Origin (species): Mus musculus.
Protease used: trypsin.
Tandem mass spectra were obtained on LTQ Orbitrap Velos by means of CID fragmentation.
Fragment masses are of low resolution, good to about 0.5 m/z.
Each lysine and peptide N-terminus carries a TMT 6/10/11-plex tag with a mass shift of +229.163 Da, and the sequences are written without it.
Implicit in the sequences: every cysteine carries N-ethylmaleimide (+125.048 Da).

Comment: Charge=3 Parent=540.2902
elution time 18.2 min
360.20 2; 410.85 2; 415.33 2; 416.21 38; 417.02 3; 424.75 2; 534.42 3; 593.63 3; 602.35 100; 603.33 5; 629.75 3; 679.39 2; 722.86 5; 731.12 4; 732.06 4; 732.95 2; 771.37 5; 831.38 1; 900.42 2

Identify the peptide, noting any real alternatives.
ADFREPNAQVSR
Match probability: 0.99
Other possibilities: n/a

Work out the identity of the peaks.
- 416.21: b(2)
- 417.02: b(2) isotope
- 424.75: b(5)++
- 534.42: precursor-H2O+++
- 602.35: y(10)++
- 629.75: b(9)++
- 679.39: b(10)++
- 722.86: b(11)++
- 771.37: y(7)
- 900.42: y(8)